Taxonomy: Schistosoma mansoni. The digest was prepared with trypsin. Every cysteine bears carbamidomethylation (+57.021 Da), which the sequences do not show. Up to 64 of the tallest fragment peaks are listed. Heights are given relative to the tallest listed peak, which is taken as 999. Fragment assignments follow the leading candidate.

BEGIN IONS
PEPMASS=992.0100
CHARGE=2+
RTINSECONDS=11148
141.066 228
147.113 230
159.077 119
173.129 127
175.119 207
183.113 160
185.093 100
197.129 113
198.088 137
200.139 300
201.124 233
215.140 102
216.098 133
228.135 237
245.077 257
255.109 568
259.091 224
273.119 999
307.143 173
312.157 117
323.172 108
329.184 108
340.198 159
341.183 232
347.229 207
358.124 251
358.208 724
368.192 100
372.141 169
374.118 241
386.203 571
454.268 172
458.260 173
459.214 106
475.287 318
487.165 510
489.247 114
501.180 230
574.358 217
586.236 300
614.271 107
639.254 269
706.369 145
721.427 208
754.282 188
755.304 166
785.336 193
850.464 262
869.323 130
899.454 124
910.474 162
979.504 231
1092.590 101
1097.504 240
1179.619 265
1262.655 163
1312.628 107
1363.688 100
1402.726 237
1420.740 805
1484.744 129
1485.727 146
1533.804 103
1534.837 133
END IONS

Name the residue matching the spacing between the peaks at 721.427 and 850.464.
Spacing 129.037 -> glutamate (E), residue mass 129.043.

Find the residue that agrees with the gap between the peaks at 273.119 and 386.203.
Gap of 113.084 observed, consistent with residue mass 113.084 for leucine or isoleucine (L/I).

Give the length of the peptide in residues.
Residue count: 18.

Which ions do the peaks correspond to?
147.113	y1
347.229	y3
475.287	y4
574.358	y5
721.427	y6
850.464	y7
979.504	y8
1092.590	y9
1179.619	y10
1484.744	y13
159.077	b2
273.119	b3
386.203	b4
458.260	y4-NH3
1262.655	y11-CH4SO
1420.740	y13-CH4SO
141.066	b2-H2O
255.109	b3-H2O
368.192	b4-H2O
358.208	a4
329.184	TNI internal

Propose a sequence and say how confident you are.
1. GTNIIGTM[+15.9949]SLEEFVQSLK | 99%

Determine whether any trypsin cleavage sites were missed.
None.

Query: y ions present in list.
y1, y3, y4, y5, y6, y7, y8, y9, y10 and y13.

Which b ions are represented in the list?
b2, b3 and b4.